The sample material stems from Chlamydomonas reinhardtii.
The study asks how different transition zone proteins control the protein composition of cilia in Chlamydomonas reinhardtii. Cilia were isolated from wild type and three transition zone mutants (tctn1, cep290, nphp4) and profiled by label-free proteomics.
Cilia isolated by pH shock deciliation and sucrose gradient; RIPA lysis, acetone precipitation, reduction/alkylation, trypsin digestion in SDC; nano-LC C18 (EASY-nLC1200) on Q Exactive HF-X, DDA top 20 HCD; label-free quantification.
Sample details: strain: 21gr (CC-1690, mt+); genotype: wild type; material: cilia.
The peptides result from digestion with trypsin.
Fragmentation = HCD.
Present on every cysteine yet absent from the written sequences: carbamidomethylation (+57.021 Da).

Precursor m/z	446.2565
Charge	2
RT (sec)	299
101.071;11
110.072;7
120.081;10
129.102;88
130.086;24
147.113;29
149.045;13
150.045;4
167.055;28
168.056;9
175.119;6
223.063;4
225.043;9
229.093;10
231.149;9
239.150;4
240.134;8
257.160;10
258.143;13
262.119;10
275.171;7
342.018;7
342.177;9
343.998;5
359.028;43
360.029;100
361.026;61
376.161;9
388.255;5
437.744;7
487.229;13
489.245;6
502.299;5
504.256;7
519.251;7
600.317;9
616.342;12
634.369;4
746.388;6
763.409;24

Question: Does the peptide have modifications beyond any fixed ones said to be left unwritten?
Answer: No modification to report.

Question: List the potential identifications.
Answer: KFNNLQK [0.99]

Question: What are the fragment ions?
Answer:
y1 +K	147.113
y2 +Q	275.171
y3 +L	388.255
y4 +N	502.299
y5 +N	616.342
y6 +F	763.409
b4	504.256
y1-H2O	129.102
y1-NH3	130.086
y2-H2O	257.160
y2-NH3	258.143
y6-NH3	746.388
b4-NH3	487.229
b5-NH3	600.317
precursor-NH3^2	437.744
NNL internal	342.177
FNN internal	376.161
FNNL internal	489.245
Imm-Q	101.071
Imm-F	120.081